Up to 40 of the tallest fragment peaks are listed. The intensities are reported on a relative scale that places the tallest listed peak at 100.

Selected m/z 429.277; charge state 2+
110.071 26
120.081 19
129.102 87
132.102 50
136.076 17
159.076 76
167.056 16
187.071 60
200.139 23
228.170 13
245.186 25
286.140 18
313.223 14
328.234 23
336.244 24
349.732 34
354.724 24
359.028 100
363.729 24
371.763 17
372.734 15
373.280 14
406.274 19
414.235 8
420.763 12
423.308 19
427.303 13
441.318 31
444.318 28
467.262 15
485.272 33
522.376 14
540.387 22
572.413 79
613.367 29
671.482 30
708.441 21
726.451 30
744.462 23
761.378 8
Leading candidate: DAVKAKLI
Assignment confidence: confident
Modified residues: none | Monoisotopic mass: 856.5382 Da | Matched intensity: 64% | Backbone bonds with an ion: 7 of 7 | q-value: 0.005 | Species: Homo sapiens
Peak assignments: 132.10: y1, 245.19: y2, 373.28: y3, 444.32: y4, 572.41: y5, 671.48: y6, 336.24: y6++, 371.76: y7++, 187.07: b2, 286.14: b3, 414.24: b4, 485.27: b5, 613.37: b6, 726.45: b7, 363.73: b7++, 467.26: b5-H2O, 708.44: b7-H2O, 354.72: b7-H2O++, 159.08: a2, 420.76: p-NH3++, 200.14: internal-KA, 228.17: internal-VK, 313.22: internal-AKL, 328.23: internal-KAK, 427.30: internal-VKAK, 441.32: internal-KAKL

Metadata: Biological source: Homo sapiens. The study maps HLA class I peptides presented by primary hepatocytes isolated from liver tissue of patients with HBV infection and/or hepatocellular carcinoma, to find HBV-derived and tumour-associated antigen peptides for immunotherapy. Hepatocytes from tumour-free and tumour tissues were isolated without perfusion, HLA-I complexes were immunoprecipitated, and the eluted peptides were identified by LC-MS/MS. Sample details: extract: HLA-I bound peptides (immunoprecipitation). Keep in mind that nobody digested this sample with a protease before measuring it. The instrument was Orbitrap Fusion Lumos, and the fragmentation method was HCD.